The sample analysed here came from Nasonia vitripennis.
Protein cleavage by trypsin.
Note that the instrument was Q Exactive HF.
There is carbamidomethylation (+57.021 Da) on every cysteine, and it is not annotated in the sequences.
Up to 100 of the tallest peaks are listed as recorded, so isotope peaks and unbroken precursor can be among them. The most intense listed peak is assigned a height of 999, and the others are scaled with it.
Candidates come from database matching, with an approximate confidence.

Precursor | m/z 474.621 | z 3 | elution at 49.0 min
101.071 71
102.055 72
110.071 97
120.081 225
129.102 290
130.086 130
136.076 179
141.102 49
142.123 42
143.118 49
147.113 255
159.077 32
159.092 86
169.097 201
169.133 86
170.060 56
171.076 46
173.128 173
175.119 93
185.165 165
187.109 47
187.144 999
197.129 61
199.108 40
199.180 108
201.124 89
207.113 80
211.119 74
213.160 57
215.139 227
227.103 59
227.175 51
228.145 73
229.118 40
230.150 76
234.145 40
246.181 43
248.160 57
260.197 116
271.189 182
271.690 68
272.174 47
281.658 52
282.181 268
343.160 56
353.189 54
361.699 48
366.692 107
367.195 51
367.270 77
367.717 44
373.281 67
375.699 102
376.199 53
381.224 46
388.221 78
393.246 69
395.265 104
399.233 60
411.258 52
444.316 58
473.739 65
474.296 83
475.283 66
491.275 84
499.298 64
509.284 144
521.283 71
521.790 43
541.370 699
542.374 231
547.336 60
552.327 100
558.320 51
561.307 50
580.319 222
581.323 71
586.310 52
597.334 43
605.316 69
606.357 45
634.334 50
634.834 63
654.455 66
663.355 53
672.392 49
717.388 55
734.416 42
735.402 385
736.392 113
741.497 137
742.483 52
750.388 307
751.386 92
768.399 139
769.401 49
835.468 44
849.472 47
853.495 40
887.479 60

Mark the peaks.
147.113 y_1, 260.197 y_2, 373.281 y_3, 187.144 y_3++, 444.316 y_4, 541.370 y_5, 271.189 y_5++, 654.455 y_6, 228.145 b_2, 509.284 b_5, 580.319 b_6, 768.399 b_8, 129.102 y_1-H2O, 130.086 y_1-NH3, 211.119 b_2-NH3, 491.275 b_5-H2O, 281.658 b_6-H2O++, 663.355 b_7-H2O, 750.388 b_8-H2O, 375.699 b_8-H2O++, 552.327 a_6, 141.102 internal PA-CO, 159.077 internal SA, 169.097 internal PA, 173.128 internal SI-CO, 199.180 internal IL-CO, 201.124 internal SI, 227.175 internal IL, 282.181 internal IPA, 395.265 internal IPAI, 271.690 y_5++ 13C, 376.199 b_8-H2O++ 13C, 542.374 y_5 13C, 581.323 b_6 13C, 751.386 b_8-H2O 13C, 769.401 b_8 13C

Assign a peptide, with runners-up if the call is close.
ARPPSATSIPAILK 99%

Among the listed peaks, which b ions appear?
b2, b5, b6 and b8.

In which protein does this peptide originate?
Pre-mRNA-processing factor 19 (A0A7M7Q106), residues 63 to 76.

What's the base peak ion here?
m/z 187.144 represents y_3++, namely the last 3 residues (ILK), charge 2+.